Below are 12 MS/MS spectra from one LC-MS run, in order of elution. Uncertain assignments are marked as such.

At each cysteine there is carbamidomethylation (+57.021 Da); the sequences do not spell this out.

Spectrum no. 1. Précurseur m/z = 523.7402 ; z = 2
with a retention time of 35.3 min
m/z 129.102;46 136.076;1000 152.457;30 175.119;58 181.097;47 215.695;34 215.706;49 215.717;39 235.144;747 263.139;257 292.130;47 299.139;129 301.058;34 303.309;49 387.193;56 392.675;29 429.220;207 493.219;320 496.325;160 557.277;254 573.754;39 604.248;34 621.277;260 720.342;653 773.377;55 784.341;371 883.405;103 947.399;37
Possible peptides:
#1 VYYQGNM(+15.99)R, 90%
Elemental formula: C45H67N13O14S; Monoisotopic mass: 1045.4651 Da; Precursor mass error: +0.7 ppm; Intensity explained: 85%; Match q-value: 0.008; Protein: Collagen triple helix repeat-containing protein 1 (Cthrc1, A0A2B4SSN4); Species: Stylophora pistillata; Measured neutral mass: 1045.466 Da; Stretches of unproven order: G5-M7
Peaks accounted for:
136.076	Y immonium
175.119	y1
235.144	a2
263.139	b2
292.130	internal YQ
392.675	y6++
429.220	y4-CH4SO
493.219	y4
557.277	y5-CH4SO
604.248	y5-NH3
621.277	y5
720.342	y6-CH4SO
784.341	y6
883.405	y7-CH4SO
947.399	y7

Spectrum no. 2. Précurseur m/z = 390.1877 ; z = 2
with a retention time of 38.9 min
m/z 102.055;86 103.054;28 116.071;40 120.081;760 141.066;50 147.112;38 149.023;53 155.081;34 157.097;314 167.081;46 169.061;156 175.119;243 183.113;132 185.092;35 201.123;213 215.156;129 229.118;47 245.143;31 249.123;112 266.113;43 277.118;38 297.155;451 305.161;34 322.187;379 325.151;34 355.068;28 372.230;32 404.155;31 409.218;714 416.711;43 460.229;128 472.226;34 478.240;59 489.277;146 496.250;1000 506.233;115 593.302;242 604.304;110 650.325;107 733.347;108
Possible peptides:
#1 EGPSSFR, 98%
Elemental formula: C33H50N10O12; Monoisotopic mass: 778.3610 Da; Precursor mass error: -0.2 ppm; Intensity explained: 73%; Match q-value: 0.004; Protein: Signal peptide, CUB and EGF-like domain-containing protein 1 (Scube1, A0A2B4RTK8); Species: Stylophora pistillata; Measured neutral mass: 778.361 Da; Stretches of unproven order: none
Peaks accounted for:
102.055	a1
120.081	F immonium
155.081	internal GP
157.097	internal PS-CO
167.081	internal PS-H2O
169.061	b2-H2O
175.119	y1
185.092	internal PS
266.113	b3-H2O
297.155	y5++
305.161	y2-NH3
322.187	y2
409.218	y3
478.240	y4-H2O
496.250	y4
593.302	y5
650.325	y6

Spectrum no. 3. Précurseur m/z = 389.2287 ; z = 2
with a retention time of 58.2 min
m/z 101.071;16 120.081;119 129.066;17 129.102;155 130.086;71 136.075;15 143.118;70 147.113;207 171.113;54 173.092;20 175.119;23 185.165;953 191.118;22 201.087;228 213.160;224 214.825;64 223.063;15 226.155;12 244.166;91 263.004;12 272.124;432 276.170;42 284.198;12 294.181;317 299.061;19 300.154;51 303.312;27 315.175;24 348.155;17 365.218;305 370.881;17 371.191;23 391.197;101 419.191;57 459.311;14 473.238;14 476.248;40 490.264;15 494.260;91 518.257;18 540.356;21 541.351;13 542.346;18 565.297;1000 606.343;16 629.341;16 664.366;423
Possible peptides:
#1 IVAEAFK, 95%
Elemental formula: C37H60N8O10; Monoisotopic mass: 776.4432 Da; Precursor mass error: -0.5 ppm; Intensity explained: 89%; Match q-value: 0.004; Protein: Collagenase 3 (MMP13, A0A2B4SM34); Species: Stylophora pistillata; Measured neutral mass: 776.443 Da; Stretches of unproven order: none
Peaks accounted for:
120.081	F immonium
129.102	y1-H2O
130.086	y1-NH3
143.118	internal VA-CO
147.113	y1
171.113	internal VA
173.092	internal AE-CO
185.165	a2
201.087	internal AE
213.160	b2
272.124	internal AEA
276.170	y2-H2O
284.198	b3
294.181	y2
300.154	internal VAE
348.155	internal EAF
365.218	y3
371.191	internal VAEA
419.191	internal AEAF
476.248	y4-H2O
494.260	y4
565.297	y5
664.366	y6

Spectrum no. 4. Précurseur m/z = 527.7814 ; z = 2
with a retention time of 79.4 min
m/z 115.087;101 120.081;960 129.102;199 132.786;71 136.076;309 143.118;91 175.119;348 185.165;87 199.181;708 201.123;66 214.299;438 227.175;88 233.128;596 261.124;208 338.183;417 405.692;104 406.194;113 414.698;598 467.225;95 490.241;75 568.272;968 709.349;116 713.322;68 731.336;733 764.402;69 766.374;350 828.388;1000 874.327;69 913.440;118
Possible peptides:
#1 LLPYTEYR, 98%
Elemental formula: C50H75N11O14; Monoisotopic mass: 1053.5495 Da; Precursor mass error: -1.2 ppm; Intensity explained: 68%; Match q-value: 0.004; Protein: Mucin-4 (MUC4, A0A2B4RQR8); Species: Stylophora pistillata; Measured neutral mass: 1053.548 Da; Stretches of unproven order: none
Peaks accounted for:
136.076	Y immonium
175.119	y1
199.181	a2
227.175	b2
233.128	internal PY-CO
261.124	internal PY
338.183	y2
405.692	y6-H2O++
414.698	y6++
467.225	y3
568.272	y4
713.322	y5-H2O
731.336	y5
828.388	y6

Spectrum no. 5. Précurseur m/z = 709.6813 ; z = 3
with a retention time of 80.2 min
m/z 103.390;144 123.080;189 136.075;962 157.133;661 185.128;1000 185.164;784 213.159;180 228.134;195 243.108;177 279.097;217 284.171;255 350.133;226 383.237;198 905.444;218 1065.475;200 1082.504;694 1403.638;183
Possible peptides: unknown
Measured neutral mass: 2126.022 Da

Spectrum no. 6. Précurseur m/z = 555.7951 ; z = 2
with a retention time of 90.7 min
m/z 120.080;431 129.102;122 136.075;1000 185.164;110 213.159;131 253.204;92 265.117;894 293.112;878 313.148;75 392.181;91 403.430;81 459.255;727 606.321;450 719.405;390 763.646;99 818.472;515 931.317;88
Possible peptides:
#1 YEVLFPSGAK, 90%
Elemental formula: C53H79N11O15; Monoisotopic mass: 1109.5757 Da; Precursor mass error: -0.1 ppm; Intensity explained: 94%; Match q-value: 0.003; Protein: Neurogenic locus notch-like protein 2 (Notch2, A0A2B4RJK3); Species: Stylophora pistillata; Measured neutral mass: 1109.576 Da; Stretches of unproven order: Y1-E2, P6-K10
Peaks accounted for:
120.080	F immonium
129.102	y1-H2O
136.075	Y immonium
185.164	internal VL-CO
213.159	internal VL
265.117	a2
293.112	b2
313.148	internal PSGA
392.181	b3
459.255	y5
606.321	y6
719.405	y7
818.472	y8

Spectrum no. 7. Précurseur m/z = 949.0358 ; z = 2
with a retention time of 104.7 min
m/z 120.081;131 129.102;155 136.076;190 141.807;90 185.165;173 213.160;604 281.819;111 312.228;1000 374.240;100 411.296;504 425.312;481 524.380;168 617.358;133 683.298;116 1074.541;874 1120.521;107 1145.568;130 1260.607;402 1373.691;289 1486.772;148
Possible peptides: unknown
Measured neutral mass: 1896.057 Da

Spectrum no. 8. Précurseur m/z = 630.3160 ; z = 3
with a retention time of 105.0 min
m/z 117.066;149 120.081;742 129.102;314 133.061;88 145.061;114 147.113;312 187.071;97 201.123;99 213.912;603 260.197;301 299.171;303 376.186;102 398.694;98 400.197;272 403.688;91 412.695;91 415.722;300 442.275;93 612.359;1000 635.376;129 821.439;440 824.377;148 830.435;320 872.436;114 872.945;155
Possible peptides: not identified
Measured neutral mass: 1887.926 Da

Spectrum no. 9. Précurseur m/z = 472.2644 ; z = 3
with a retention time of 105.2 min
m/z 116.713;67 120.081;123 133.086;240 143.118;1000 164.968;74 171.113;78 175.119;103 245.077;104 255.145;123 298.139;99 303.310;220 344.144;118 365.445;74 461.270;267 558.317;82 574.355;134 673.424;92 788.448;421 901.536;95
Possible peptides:
#1 GIEDVIDVLGKEK, 99%
Elemental formula: C62H107N15O22; Monoisotopic mass: 1413.7715 Da; Precursor mass error: -0.1 ppm; Intensity explained: 68%; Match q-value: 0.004; Measured neutral mass: 1413.771 Da; Stretches of unproven order: G1-I2, D4-V5, G10-K13
Peaks accounted for:
143.118	a2
171.113	b2
245.077	internal ED
344.144	internal EDV
461.270	y4
558.317	y10++
574.355	y5
673.424	y6
788.448	y7
901.536	y8

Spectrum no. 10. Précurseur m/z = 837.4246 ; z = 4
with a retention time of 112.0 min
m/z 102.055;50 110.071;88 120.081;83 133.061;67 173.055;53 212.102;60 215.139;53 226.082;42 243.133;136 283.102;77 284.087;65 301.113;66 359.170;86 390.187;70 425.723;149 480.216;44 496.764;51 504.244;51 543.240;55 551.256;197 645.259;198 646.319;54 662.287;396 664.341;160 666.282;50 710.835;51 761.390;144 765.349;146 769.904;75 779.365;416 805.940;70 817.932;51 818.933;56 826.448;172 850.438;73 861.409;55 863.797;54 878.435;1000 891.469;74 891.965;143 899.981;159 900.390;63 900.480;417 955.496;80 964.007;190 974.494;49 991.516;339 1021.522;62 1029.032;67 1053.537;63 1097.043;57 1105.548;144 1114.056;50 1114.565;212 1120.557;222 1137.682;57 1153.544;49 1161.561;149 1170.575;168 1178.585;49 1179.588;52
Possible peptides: no reliable match
Measured neutral mass: 3345.669 Da

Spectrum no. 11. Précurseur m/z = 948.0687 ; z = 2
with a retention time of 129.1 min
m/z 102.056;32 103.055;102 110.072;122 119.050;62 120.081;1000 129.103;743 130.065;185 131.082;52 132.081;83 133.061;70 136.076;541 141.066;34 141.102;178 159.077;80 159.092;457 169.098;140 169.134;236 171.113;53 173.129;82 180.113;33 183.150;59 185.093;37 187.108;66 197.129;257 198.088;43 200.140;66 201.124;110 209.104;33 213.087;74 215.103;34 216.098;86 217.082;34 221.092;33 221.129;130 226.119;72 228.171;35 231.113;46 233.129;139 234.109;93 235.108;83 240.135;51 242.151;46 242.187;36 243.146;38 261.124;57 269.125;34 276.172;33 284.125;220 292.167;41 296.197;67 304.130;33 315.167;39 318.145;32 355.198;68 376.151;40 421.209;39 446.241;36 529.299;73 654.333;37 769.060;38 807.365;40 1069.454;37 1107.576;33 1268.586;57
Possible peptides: no confident match
Measured neutral mass: 1894.123 Da

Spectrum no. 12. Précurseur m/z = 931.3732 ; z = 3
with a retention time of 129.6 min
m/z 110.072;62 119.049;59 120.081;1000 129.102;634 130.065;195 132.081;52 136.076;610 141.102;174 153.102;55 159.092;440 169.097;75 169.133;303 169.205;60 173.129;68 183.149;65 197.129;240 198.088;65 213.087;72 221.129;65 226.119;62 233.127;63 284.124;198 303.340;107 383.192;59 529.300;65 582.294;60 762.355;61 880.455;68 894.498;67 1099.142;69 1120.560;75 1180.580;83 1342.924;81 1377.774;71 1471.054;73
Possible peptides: unassigned
Measured neutral mass: 2791.098 Da

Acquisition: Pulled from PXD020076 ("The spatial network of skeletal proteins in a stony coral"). The sample was prepared from Stylophora pistillata. Sample details: material: skeleton (cleaned skeletal powder); treatment: BS3 cross-linking; extract: EDTA-soluble skeletal organic matrix. Digest: trypsin. The spectra were recorded on Q Exactive HF.